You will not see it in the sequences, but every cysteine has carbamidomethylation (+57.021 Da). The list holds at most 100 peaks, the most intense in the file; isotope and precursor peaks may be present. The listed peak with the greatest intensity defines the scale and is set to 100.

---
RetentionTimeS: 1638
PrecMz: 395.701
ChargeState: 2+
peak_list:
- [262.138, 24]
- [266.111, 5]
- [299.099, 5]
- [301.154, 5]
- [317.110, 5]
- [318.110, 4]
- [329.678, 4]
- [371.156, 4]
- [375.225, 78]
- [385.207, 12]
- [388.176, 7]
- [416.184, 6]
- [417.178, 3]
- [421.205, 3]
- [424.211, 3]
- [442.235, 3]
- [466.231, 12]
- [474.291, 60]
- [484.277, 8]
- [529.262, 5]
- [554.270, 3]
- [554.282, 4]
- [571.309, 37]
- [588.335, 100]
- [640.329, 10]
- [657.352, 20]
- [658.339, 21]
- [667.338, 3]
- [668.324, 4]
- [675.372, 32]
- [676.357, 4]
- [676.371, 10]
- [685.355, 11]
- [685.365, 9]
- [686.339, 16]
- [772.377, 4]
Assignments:
y2 262.14
b3-H2O 299.10
b3 317.11
y6-NH3++ 329.68
y3 375.23
b4 416.18
y4 474.29
b5 529.26
y5-NH3 571.31
y5 588.34
y6-H2O 657.35
y6-NH3 658.34
y6 675.37
y6 isotope 676.37
Sequence: DSNVLDK
Estimated confidence: high
Molecular formula: C32H55N9O14; Calculated mass: 789.3868 Da; Intensity explained: 74%

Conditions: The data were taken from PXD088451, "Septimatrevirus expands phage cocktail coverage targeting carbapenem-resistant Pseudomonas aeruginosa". Proteins were digested with trypsin. Data were collected on timsTOF HT.